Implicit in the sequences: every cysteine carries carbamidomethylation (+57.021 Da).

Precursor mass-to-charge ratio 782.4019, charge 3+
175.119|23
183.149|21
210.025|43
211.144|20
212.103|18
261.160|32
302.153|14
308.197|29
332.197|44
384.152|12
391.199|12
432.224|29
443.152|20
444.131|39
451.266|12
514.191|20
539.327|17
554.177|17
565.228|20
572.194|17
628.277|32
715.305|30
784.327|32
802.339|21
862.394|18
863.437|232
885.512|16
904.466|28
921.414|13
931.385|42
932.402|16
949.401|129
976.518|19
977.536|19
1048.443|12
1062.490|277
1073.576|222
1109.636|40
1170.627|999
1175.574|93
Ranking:
1. (+27.99)-EYLGHSSFLLPPLPNTQFTR	more likely than not
Precursor neutral mass: 2344.184 Da
Fragment matches:
175.119|23 y1
183.149|21 internal-LP-CO
210.025|43 ?
211.144|20 internal-LP
212.103|18 internal-PN
261.160|32 internal-FL
302.153|14 ?
308.197|29 internal-LPP
332.197|44 ?
384.152|12 ?
391.199|12 ?
432.224|29 y7^2+
443.152|20 ?
444.131|39 ?
451.266|12 ?
514.191|20 ?
539.327|17 ?
554.177|17 ?
565.228|20 ?
572.194|17 ?
628.277|32 b5
715.305|30 b6
784.327|32 b7-H2O
802.339|21 b7
862.394|18 ?
863.437|232 y7
885.512|16 ?
904.466|28 ?
921.414|13 a8
931.385|42 ?
932.402|16 ?
949.401|129 b8
976.518|19 y8
977.536|19 ?
1048.443|12 ?
1062.490|277 b9
1073.576|222 y9
1109.636|40 ?
1170.627|999 y10
1175.574|93 b10

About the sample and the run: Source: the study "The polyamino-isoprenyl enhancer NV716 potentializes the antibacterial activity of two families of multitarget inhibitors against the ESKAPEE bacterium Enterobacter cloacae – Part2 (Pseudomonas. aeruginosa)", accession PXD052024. Sample organism: Pseudomonas aeruginosa BWHPSA046. Target proteins of the cyclophostin/cyclipostin analog inhibitor probe CyC32yne were captured from a total lysate of Pseudomonas aeruginosa PAO1 by click-chemistry activity-based protein profiling. Probe-treated lysate was compared with a DMSO control lysate by label-free proteomics. Sample conditions: strain: PAO1; material: total cell lysate; extract: streptavidin enrichment of desthiobiotin-clicked proteins. Proteins were proteolysed with trypsin. What were the spectra measured on? Q Exactive Plus. The peak lists were processed by MaxQuant, which moves fragments of known charge to their 1+ m/z.